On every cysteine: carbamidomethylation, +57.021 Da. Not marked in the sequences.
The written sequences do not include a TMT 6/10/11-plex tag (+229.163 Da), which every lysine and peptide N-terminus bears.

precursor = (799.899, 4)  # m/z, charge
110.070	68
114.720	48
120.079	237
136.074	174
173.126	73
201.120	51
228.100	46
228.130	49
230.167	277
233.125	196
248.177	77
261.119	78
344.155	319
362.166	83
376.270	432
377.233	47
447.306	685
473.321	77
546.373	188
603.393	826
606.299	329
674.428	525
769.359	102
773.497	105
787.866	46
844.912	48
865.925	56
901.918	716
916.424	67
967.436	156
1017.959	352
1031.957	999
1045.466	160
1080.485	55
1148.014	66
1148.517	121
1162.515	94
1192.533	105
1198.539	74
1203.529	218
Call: FNDYFEFPRELDMEPYTVAGVAK - 99%
Modifications: only the fixed ones
Elemental formula: C143[13C]8H220N30[15N]2O42S
Monoisotopic mass: 3195.5993 Da
Explained intensity: 87%
Bonds covered: 17 of 22
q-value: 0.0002
Observed mass: 3195.567 Da
Marked peaks: 120.079 (imm(F)), 136.074 (imm(Y)), 173.126 (int. TV-CO), 201.120 (int. TV), 228.130 (int. VAG), 230.167 (tag ion), 233.125 (int. PY-CO), 261.119 (int. PY), 344.155 (int. PYT-H2O), 362.166 (int. PYT), 376.270 (y1), 377.233 (b1), 447.306 (y2), 546.373 (y3), 603.393 (y4), 606.299 (b3), 674.428 (y5), 769.359 (b4), 773.497 (y6), 787.866 (b10 2+), 901.918 (b12 2+), 916.424 (b5), 967.436 (b13 2+), 1031.957 (b14 2+), 1045.466 (b6), 1080.485 (b15 2+), 1192.533 (b7), 1203.529 (b17-H2O 2+)

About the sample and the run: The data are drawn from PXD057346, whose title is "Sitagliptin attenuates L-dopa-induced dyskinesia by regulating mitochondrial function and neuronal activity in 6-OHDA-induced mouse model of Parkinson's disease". Source species: Mus musculus. Sample conditions: run type: fraction series; material: striatum; mixed conditions: vehicle + L-dopa and sitagliptin + L-dopa; fraction: fraction 07. Digestion: trypsin. MS2 spectra: HCD, acquired on Orbitrap Exploris 240.